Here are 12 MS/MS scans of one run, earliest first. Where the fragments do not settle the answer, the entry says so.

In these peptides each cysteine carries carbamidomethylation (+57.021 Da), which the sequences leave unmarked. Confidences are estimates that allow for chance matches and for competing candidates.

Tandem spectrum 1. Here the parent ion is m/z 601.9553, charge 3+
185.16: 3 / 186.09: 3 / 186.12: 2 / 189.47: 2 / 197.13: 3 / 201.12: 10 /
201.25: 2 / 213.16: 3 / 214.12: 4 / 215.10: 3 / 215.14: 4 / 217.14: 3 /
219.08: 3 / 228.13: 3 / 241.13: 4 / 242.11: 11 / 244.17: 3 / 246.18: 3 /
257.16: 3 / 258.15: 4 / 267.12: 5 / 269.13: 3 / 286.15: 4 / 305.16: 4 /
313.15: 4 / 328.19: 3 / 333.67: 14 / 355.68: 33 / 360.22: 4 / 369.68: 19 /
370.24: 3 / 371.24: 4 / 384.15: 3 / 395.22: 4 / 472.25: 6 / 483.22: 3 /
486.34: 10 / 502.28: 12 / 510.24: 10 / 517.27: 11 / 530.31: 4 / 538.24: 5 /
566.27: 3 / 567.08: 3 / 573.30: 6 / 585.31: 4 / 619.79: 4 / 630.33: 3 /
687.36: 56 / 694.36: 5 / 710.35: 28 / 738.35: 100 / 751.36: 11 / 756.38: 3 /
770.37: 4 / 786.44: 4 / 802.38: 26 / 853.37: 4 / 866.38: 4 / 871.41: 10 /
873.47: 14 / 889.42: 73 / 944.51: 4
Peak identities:
b2+ 201.12
b6++ 369.68
b4+ 472.25
y4-CH4SO+ 502.28
int. DREH 538.24
y4+ 566.27
b11++ 619.79
y6-CH4SO+ 687.36
a6+ 710.35
b6+ 738.35
y6+ 751.36
y7-CH4SO+ 802.38
y7+ 866.38
y8-CH4SO+ 889.42
Putative peptide: TVDREHISN(+0.98)GQM(+15.99)IMR (prob. 35%); or TVDREHISN(+0.98)GQMIM(+15.99)R (prob. 25%); or another sequence or form (prob. 40%)
Positional isomers that this scan does not fully resolve.

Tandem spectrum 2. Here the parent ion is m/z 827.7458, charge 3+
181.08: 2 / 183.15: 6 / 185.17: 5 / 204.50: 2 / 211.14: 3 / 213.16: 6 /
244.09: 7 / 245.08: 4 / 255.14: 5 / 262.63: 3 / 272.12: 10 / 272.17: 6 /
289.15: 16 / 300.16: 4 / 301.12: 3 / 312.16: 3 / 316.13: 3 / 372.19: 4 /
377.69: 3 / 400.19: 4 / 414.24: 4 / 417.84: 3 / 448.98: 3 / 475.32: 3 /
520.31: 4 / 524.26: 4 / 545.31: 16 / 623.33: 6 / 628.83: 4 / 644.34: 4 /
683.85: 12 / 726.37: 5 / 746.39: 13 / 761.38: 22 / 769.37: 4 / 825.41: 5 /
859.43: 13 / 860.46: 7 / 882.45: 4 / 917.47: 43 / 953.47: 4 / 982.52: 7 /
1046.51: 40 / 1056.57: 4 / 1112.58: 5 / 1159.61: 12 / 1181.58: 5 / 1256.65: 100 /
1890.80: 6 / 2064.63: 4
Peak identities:
b4++ 262.63
b5++ 312.16
b6++ 377.69
b4+ 524.26
b5+ 623.33
y6+ 644.34
b7+ 825.41
y8+ 859.43
b8+ 953.47
y11+ 1112.58
b10+ 1181.58
Putative peptide: RTEHVMAQLDADGPVNTAQQAAR via the M+2 peak (prob. 90%)
Formula: C101H167N35O36S; Calculated mass: 2478.2034 Da; Explained intensity: 12%; Bond coverage: 9 of 22; Protein: Cilia- and flagella-associated protein 206 (LMXM_36_6030, E9AU38); Residues: 324-346

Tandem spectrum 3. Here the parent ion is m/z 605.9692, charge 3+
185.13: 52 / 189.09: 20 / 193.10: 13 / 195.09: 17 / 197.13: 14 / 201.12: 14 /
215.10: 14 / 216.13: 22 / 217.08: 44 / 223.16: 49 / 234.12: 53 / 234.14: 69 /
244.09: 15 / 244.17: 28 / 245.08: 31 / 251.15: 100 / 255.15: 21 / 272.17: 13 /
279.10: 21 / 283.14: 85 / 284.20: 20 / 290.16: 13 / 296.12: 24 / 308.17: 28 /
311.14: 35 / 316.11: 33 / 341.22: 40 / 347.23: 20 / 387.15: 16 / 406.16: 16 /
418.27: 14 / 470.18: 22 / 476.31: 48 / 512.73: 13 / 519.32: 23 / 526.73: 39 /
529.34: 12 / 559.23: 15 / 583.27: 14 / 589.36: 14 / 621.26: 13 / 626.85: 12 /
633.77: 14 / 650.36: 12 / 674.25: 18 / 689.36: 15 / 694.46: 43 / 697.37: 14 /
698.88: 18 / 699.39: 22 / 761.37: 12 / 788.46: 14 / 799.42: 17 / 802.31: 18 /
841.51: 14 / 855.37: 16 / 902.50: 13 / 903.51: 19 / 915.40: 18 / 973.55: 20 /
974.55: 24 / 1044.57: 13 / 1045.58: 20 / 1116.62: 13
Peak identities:
y4-NH3++ 201.12
y2-H2O+ 216.13
a2+ 223.16
y2+ 234.14
b2+ 251.15
b3-H2O+ 290.16
b3+ 308.17
y3+ 347.23
y4+ 418.27
y5+ 519.32
b9++ 526.73
b10++ 583.27
y6+ 650.36
Putative peptide: LHGYNSHDQLMTALSK via the M+1 peak (prob. 99%)
Formula: C78H123N23O25S; Calculated mass: 1813.8781 Da; Explained intensity: 27%; Bond coverage: 8 of 15; Protein: Uncharacterized protein (LMXM_32_2460, E9B485); Residues: 405-420

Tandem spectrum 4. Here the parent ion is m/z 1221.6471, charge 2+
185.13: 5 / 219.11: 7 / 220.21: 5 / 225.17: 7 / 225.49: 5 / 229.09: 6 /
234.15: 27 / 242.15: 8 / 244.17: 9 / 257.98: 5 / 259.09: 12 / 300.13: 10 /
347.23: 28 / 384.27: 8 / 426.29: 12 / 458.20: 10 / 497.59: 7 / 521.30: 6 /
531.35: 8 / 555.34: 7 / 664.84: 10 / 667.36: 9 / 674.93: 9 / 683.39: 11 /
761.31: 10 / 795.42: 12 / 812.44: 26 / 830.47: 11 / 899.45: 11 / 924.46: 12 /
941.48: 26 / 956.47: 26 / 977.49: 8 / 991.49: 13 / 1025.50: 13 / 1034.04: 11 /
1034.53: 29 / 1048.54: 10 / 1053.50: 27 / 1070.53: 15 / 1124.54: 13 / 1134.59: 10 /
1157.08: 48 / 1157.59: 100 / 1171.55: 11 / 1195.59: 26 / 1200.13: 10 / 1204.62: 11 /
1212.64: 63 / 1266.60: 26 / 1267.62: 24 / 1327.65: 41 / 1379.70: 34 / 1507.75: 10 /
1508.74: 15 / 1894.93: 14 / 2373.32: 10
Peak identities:
int. AL 185.13
int. NN 229.09
y2+ 234.15
int. LQ 242.15
int. EE 259.09
int. ANN 300.13
y3+ 347.23
b3+ 426.29
y5+ 531.35
b4+ 555.34
b5+ 683.39
b6-NH3+ 795.42
b6+ 812.44
y8+ 830.47
b7-NH3+ 924.46
b7+ 941.48
b18++ 991.49
b8-NH3+ 1053.50
b8+ 1070.53
b9-NH3+ 1124.54
y21-NH3++ 1134.59
b10-NH3+ 1195.59
p-NH3++ 1212.64
b11-NH3+ 1266.60
b12-NH3+ 1379.70
b13-NH3+ 1507.75
Putative peptide: RLREQEEEAAALQSANNALLSK via the M+1 peak (prob. 98%)
Formula: C101H173N33O37; Calculated mass: 2440.2670 Da; Explained intensity: 48%; Bond coverage: 11 of 21; Protein: Uncharacterized protein (LMXM_16_1550, E9AQW8); Residues: 895-916

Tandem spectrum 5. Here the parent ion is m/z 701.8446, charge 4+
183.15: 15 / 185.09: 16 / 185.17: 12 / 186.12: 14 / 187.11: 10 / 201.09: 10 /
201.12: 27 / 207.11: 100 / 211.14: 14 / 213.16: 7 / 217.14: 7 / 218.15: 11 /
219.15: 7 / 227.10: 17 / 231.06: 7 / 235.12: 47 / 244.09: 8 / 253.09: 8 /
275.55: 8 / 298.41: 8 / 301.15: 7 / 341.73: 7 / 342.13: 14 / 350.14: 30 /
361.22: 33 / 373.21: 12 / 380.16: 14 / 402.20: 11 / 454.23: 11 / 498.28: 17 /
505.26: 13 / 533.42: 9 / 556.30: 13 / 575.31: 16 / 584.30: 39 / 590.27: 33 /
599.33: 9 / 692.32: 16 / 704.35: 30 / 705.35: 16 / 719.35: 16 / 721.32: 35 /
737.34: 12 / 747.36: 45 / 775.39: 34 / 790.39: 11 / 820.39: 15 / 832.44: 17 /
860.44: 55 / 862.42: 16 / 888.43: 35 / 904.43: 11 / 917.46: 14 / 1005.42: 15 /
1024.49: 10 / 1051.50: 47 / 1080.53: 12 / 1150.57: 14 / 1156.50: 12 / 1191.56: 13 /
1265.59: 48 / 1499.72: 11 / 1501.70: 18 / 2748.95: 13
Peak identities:
a2+ 207.11
int. GKD 301.15
int. DPE 342.13
int. PHD 350.14
y3+ 361.22
int. TGKD 402.20
int. PELGG 454.23
y4+ 498.28
y5+ 599.33
b7+ 737.34
y8+ 888.43
y19-H2O++ 1024.49
y9+ 1051.50
y10+ 1150.57
y11+ 1265.59
y13+ 1499.72
Putative peptide: SFTTGKDPELGGIPHDVYGMTTHSVR via the M+2 peak (prob. 90%)
Formula: C122H188N34O40S; Calculated mass: 2801.3443 Da; Explained intensity: 33%; Bond coverage: 9 of 25; Protein: NAD-specific glutamate dehydrogenase (LMXM_15_1010, E9AQA0); Residues: 619-644

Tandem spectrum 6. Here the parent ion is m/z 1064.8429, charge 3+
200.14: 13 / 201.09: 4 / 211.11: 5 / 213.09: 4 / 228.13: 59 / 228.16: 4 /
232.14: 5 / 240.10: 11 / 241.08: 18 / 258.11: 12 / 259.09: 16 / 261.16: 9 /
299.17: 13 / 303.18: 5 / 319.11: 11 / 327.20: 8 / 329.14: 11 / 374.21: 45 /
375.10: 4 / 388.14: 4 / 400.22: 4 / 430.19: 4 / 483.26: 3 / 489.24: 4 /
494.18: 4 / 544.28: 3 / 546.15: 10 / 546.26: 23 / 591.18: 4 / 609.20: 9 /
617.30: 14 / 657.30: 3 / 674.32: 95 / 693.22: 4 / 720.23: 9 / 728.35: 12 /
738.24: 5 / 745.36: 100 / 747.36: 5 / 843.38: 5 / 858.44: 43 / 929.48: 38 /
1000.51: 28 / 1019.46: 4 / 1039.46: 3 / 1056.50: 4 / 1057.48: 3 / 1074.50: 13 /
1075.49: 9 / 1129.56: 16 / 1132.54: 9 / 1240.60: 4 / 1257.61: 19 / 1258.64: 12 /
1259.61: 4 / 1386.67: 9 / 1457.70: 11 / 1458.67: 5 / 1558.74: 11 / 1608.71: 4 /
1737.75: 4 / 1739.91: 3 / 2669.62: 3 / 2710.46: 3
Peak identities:
a2+ 200.14
int. AE 201.09
b2-NH3+ 211.11
b2+ 228.13
y2+ 232.14
int. EQ-H2O 240.10
int. EQ 258.11
b3+ 299.17
y3+ 303.18
int. AAIA 327.20
int. DNV 329.14
y4+ 374.21
b4+ 400.22
int. TAEQ 430.19
b5-H2O+ 483.26
y5+ 489.24
y6+ 546.26
y7+ 617.30
y8-NH3+ 657.30
y8+ 674.32
y9+ 745.36
b9-H2O+ 843.38
y10+ 858.44
y11+ 929.48
y12+ 1000.51
b11-H2O+ 1056.50
b11-NH3+ 1057.48
b11+ 1074.50
y13+ 1129.56
y14-NH3+ 1240.60
y14+ 1257.61
y15+ 1386.67
y16+ 1457.70
y17+ 1558.74
Putative peptide: NLATTSSADNVSTSGGGLTAEQEAAIAGAGDAAGR via the M+1 peak (prob. 99%)
Formula: C127H211N41O55; Calculated mass: 3190.4974 Da; Explained intensity: 77%; Bond coverage: 20 of 34; Protein: EF-hand domain-containing protein (LMXM_36_1450, E9ASR5); Residues: 99-133

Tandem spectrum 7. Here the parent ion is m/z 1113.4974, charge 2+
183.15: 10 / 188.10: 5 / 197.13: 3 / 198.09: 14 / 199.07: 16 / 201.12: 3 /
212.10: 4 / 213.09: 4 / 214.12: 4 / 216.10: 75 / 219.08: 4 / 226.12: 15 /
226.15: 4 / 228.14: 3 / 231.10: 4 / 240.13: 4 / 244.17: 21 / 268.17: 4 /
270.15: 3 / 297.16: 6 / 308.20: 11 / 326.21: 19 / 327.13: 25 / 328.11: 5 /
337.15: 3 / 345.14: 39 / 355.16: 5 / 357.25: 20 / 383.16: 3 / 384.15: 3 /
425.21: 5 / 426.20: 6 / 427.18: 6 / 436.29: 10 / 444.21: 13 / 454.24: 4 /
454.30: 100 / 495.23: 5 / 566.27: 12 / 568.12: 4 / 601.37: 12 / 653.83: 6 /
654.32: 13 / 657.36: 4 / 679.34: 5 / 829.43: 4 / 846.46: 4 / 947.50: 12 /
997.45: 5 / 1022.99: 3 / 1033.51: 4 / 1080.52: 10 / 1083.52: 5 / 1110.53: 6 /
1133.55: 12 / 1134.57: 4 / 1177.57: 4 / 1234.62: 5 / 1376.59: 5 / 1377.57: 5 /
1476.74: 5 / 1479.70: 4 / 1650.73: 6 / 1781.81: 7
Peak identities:
a2+ 188.10
b2-H2O+ 198.09
b2-NH3+ 199.07
int. TE-H2O 213.09
b2+ 216.10
int. TE 231.10
int. PPI 308.20
b3-H2O+ 327.13
b3-NH3+ 328.11
b3+ 345.14
y3+ 357.25
b4-H2O+ 426.20
b4-NH3+ 427.18
y4-H2O+ 436.29
b4+ 444.21
y4+ 454.30
y5+ 601.37
y8-NH3+ 829.43
y8+ 846.46
y9+ 947.50
y11+ 1133.55
y12+ 1234.62
y16+ 1650.73
Putative peptide: NTEVMGDDETGETGGMFPPIK via the M+1 peak (prob. 98%)
Formula: C93H145N23O36S2; Calculated mass: 2223.9664 Da; Explained intensity: 63%; Bond coverage: 11 of 20; Protein: Dynein heavy chain (LMXM_13_1650, E9API9); Residues: 1181-1201

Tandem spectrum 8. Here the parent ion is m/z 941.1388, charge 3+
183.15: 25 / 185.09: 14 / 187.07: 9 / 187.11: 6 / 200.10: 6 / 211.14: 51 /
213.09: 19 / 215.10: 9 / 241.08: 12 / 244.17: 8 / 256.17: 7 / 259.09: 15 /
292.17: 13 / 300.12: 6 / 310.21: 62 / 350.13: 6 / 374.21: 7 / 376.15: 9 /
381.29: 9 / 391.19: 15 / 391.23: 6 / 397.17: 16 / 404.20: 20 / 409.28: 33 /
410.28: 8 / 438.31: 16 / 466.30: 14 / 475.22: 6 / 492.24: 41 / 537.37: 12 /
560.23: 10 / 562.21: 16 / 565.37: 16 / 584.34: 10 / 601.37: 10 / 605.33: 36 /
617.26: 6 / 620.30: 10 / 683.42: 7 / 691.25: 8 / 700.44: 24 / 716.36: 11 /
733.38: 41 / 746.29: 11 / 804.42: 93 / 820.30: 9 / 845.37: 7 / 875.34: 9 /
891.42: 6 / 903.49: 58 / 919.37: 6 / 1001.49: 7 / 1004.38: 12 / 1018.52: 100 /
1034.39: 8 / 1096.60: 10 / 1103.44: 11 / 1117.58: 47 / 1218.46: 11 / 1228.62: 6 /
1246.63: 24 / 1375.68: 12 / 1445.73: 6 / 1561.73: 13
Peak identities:
int. PL-CO 183.15
int. PS 185.09
int. GE 187.07
int. VD-CO 187.11
int. AQ 200.10
int. PL 211.14
int. PD 213.09
int. VD 215.10
int. EE-H2O 241.08
int. EE 259.09
b2+ 292.17
int. SPD 300.12
int. PLV 310.21
int. YGE 350.13
int. PDY 376.15
y3+ 391.19
int. PSPD 397.17
int. PLVV 409.28
int. KPLV 438.31
y4-NH3+ 475.22
y4+ 492.24
int. PSPDY 560.23
int. PDYGE 562.21
b5-NH3+ 584.34
b5+ 601.37
y5+ 605.33
int. PSPDYG 617.26
b6-NH3+ 683.42
b6+ 700.44
y6-NH3+ 716.36
y6+ 733.38
y7+ 804.42
y8+ 903.49
y9-NH3+ 1001.49
y9+ 1018.52
b10+ 1096.60
y10+ 1117.58
y11-H2O+ 1228.62
y11+ 1246.63
y12+ 1375.68
b13+ 1445.73
y14+ 1561.73
Putative peptide: YKPLVVPSPDYGEEEVDVAQLTTDR via the M+1 peak (prob. 99%)
Formula: C125H194N30O44; Calculated mass: 2819.3865 Da; Explained intensity: 81%; Bond coverage: 15 of 24; Protein: Flagellar radial spoke protein (LMXM_13_0430, E9AP67); Residues: 335-359

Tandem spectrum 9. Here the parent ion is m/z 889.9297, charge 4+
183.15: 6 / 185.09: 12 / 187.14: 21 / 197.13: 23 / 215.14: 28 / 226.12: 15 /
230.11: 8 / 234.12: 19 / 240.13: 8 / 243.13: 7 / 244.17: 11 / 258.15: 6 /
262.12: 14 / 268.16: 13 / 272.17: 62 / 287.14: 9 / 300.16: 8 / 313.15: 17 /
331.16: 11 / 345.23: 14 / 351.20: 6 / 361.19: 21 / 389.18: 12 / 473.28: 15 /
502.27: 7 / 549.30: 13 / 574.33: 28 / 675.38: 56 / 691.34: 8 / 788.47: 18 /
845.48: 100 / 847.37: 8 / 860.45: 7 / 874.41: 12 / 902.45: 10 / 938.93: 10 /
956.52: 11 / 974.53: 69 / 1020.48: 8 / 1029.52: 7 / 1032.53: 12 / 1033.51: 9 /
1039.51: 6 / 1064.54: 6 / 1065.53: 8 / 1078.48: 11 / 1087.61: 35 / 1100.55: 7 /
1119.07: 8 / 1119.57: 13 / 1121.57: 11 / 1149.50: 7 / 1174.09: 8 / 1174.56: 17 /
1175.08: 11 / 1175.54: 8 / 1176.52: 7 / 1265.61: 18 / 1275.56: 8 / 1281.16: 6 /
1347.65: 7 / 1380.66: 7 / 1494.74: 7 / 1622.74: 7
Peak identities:
a2+ 187.14
b2-H2O+ 197.13
b2+ 215.14
int. TQ 230.11
int. IE 243.13
b3-H2O+ 268.16
int. TAN 287.14
int. IEG 300.16
int. TTQ-H2O 313.15
int. TTQ 331.16
y3+ 345.23
y4+ 473.28
y5+ 574.33
y6+ 675.38
y7+ 788.47
y8+ 845.48
y9-H2O+ 956.52
y9+ 974.53
y10+ 1087.61
b23-H2O++ 1176.52
Putative peptide: LTANSGECMITVDMQHHSAAAGSVIEGLTTQGLR via the M+1 peak (prob. 65%); or LTAN(+0.98)SGECMITVDMQHHSAAAGSVIEGLTTQGLR (prob. 15%); or another sequence or form (prob. 20%)
The 1 Da shift has two readings: isotope or deamidation.
Protein: Nucleoside diphosphate kinase (LMXM_34_3870, E9B6R5); Residues: 87-120

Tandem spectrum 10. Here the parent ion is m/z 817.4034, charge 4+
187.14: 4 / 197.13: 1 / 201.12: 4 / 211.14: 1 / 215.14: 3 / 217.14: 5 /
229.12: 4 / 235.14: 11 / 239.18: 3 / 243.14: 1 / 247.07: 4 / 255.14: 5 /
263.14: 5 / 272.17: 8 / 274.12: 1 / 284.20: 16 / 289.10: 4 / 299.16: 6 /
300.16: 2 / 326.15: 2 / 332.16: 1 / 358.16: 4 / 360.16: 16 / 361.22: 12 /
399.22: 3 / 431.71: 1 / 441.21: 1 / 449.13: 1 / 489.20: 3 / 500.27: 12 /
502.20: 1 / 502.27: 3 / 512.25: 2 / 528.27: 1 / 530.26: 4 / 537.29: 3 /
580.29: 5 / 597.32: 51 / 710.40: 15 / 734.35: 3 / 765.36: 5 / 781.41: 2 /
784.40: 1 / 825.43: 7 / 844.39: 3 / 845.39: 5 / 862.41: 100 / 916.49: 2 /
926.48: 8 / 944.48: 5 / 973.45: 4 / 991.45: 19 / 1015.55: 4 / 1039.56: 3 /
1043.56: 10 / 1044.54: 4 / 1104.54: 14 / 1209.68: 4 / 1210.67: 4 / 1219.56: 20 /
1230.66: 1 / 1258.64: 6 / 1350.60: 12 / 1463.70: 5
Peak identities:
a2+ 235.14
y2-NH3+ 255.14
b2+ 263.14
y2+ 272.17
y5++ 299.16
int. CQC 449.13
y4+ 500.27
y5-NH3+ 580.29
y5+ 597.32
y6+ 710.40
b6+ 734.35
b13-NH3++ 765.36
y7+ 825.43
a8+ 916.49
y8+ 926.48
b8+ 944.48
a9+ 1015.55
y9+ 1039.56
b9+ 1043.56
b11+ 1258.64
Putative peptide: VYEGERPLVSQCQCLGTFTLTDIPPMPR via the M+2 peak (prob. 90%)
Formula: C142H226N38O44S3; Calculated mass: 3263.5777 Da; Explained intensity: 36%; Bond coverage: 12 of 27; Protein: Heat shock 70 kDa protein (LMXM_26_1240, E9AYA3); Residues: 443-470

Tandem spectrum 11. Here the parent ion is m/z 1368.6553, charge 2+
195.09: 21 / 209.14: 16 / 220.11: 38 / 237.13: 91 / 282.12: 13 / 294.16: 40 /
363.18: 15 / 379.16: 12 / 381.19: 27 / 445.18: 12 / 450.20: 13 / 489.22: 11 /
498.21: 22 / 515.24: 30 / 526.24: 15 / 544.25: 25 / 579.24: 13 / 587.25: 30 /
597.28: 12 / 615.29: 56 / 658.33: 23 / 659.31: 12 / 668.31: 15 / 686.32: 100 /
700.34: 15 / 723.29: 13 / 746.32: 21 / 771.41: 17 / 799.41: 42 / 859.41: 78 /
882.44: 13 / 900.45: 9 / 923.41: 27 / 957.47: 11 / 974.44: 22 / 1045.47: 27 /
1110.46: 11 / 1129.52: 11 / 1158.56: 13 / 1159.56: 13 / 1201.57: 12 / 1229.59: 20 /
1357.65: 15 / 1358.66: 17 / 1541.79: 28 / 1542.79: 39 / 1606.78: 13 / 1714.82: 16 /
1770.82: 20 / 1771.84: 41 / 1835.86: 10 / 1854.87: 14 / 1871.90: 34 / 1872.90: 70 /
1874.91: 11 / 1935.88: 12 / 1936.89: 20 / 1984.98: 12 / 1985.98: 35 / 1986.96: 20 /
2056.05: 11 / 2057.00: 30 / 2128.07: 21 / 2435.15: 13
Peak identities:
a2+ 209.14
b2+ 237.13
int. HGS 282.12
b3+ 294.16
b4-H2O+ 363.18
int. GSYA 379.16
b4+ 381.19
int. HGSY 445.18
y4-CH4SO+ 515.24
b5-H2O+ 526.24
b5+ 544.25
y4+ 579.24
b6-H2O+ 597.28
b6+ 615.29
a7+ 658.33
b7-H2O+ 668.31
b7+ 686.32
y6+ 723.29
y7-CH4SO+ 746.32
a8+ 771.41
b8+ 799.41
y8-CH4SO+ 859.41
b9-H2O+ 882.44
b9+ 900.45
y8+ 923.41
b10+ 957.47
y9-CH4SO+ 974.44
y10-CH4SO+ 1045.47
b12+ 1129.52
y11-CH4SO+ 1158.56
y11-CH4SO+ iso1 1159.56
y12-CH4SO+ 1229.59
y13-CH4SO+ 1357.65
p-H2O++ 1358.66
y19+ 1935.88
y19+ iso1 1936.89
y20-CH4SO+ 1984.98
y20-CH4SO+ iso1 1985.98
Putative peptide: VHGSYAAITGGDALQALADLSGSPM(+15.99)CR via the M+2 peak (prob. 95%)
Formula: C114H184N34O40S2; Calculated mass: 2733.2850 Da; Explained intensity: 63%; Bond coverage: 13 of 26

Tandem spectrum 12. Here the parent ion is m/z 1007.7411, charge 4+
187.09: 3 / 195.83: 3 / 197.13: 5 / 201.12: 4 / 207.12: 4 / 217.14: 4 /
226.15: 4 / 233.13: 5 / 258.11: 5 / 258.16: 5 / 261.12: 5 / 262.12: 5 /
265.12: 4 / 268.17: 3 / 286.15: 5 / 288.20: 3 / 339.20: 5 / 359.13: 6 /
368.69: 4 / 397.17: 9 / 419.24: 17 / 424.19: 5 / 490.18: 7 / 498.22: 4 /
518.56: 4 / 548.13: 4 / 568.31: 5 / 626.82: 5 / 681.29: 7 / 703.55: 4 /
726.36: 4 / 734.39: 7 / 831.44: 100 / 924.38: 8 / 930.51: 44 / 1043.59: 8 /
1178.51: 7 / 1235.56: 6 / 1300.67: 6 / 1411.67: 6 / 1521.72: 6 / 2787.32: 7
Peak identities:
int. VP 197.13
int. TV 201.12
int. KP 226.15
int. PY-CO 233.13
int. EQ 258.11
a2+ 258.16
int. PY 261.12
b2+ 286.15
int. PPSD 397.17
y3+ 419.24
int. PYY 424.19
int. PPSDT 498.22
int. PDVQK 568.31
int. PYYEQ 681.29
y6+ 734.39
y7+ 831.44
y8+ 930.51
y9+ 1043.59
b10+ 1235.56
Putative peptide: WVGWEEHPDVQKPFAPPSDTPYYEQIVPTVDMIR via the M+1 peak (prob. 55%); or another sequence or form (prob. 45%)

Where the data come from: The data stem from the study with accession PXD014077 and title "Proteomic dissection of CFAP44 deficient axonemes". Species sampled: Leishmania mexicana MHOM/GT/2001/U1103. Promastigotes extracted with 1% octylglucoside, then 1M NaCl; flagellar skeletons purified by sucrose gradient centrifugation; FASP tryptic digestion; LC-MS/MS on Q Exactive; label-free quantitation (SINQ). Experimental condition: strain: MHOM/GT/2001/U1103 Cas9 T7; material: flagellar skeletons (axonemes) of promastigotes; genotype: parental (Cas9 T7); extract: detergent- and salt-insoluble flagellar skeleton fraction. Digestion protease: trypsin. Fragment spectra were generated by HCD and measured on Q Exactive.